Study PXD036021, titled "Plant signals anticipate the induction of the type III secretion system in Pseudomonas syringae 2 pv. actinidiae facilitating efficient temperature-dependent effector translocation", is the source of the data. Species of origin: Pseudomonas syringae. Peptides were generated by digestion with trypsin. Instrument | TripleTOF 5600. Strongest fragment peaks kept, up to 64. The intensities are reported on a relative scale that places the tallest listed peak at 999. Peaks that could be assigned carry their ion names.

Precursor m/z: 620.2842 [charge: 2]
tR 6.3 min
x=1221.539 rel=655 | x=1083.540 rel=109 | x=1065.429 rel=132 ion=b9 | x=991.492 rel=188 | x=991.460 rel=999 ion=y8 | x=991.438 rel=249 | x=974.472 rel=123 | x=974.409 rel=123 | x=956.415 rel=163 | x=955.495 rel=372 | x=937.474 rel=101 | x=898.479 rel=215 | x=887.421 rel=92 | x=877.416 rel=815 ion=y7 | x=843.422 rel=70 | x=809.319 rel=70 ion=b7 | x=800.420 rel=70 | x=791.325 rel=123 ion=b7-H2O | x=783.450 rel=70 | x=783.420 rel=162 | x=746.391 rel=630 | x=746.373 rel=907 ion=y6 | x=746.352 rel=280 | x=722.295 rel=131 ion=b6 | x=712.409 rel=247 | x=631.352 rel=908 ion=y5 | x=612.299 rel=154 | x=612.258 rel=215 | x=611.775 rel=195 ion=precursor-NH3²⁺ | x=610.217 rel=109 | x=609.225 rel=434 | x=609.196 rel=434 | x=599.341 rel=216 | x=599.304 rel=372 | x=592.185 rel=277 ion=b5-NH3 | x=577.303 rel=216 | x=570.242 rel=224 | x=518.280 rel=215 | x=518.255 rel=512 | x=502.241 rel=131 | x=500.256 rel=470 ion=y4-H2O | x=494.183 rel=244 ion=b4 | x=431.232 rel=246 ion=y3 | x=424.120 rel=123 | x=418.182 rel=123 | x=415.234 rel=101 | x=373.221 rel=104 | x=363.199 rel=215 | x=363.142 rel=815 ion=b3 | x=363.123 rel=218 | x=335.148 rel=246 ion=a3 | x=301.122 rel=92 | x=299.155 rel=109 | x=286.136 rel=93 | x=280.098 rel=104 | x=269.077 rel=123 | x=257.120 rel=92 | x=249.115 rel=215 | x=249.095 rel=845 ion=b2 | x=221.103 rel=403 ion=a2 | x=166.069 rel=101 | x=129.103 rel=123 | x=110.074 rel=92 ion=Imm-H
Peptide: [Gln->pyro-Glu]-QHNMDLSQQR - 99%
Mods: cyclisation to pyroglutamate on the N-terminus | Formula: C49H78N18O18S | Monoisotopic mass: 1238.5462 Da | Precursor error: +6.1 ppm | Matched intensity: 47% | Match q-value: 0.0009 | Observed mass: 1238.554 Da